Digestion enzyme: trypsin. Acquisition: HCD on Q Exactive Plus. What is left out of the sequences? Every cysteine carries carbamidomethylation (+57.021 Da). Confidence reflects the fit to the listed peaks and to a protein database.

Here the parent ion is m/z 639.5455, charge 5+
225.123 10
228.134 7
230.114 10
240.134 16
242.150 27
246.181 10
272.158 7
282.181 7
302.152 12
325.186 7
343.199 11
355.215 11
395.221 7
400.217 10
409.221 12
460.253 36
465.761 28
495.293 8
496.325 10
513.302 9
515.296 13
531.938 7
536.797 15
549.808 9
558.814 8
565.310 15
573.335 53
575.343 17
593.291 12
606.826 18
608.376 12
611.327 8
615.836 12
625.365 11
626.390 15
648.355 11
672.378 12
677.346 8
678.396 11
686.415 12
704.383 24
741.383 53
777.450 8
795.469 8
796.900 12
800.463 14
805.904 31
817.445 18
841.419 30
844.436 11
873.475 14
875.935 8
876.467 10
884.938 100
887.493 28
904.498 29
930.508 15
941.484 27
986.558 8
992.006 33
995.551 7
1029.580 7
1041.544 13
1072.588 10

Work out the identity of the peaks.
* 225.123 = b2-17
* 230.114 = int QT
* 242.150 = b2
* 246.181 = y2
* 272.158 = int TLG
* 325.186 = b3-18
* 343.199 = b3
* 400.217 = int QTLG
* 495.293 = b5-18
* 496.325 = y4
* 513.302 = b5
* 608.376 = b6-18
* 625.365 = y5
* 626.390 = b6
* 648.355 = y11(2+)
* 741.383 = y13(2+)
* 777.450 = y7-18
* 795.469 = y7
* 796.900 = y14-18(2+)
* 805.904 = y14(2+)
* 841.419 = y15(2+)
* 875.935 = y16-18(2+)
* 884.938 = y16(2+)
* 941.484 = y17(2+)
* 992.006 = y18(2+)
* 995.551 = b10-18
* 1041.544 = y19(2+)

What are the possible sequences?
{"LQTLGLTQGTVVTISAEGEDEQKAVEHLVK": "confident"}

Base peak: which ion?
The peak at m/z 884.938 comes from y16(2+), that is, the last 16 residues (SAEGEDEQKAVEHLVK), charge 2+.

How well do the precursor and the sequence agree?
Calc. m/z 639.5448, error +1.0 ppm.

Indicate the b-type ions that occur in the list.
b2, b3, b5 and b6.